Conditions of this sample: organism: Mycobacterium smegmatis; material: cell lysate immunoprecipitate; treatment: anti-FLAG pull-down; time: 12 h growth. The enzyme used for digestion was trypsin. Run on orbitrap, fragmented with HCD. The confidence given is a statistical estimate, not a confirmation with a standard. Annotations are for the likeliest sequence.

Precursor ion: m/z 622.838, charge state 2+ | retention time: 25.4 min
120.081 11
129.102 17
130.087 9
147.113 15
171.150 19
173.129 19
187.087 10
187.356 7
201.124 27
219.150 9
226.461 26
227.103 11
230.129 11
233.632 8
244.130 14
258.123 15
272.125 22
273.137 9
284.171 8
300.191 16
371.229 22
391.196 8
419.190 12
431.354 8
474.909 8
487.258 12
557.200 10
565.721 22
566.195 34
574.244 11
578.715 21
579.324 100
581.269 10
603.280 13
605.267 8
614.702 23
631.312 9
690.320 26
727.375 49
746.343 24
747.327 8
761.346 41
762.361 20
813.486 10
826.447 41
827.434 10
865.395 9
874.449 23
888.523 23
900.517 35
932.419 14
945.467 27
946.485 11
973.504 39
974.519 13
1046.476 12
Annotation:
603.280 y6
690.320 y7 +S
761.346 y8 +A
874.449 y9 +I
945.467 y10 +A
579.324 y12^2+ +LV
201.124 b2 +SL
300.191 b3 +V
371.229 b4 +A
173.129 a2
Proposed peptide: SLVAIASGGGQER
Estimated probability: 0.90
Molecular formula: C51H89N17O19
Matched intensity: 30%
Cleavages seen: 7 of 12
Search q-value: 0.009
Neutral mass: 1243.661 Da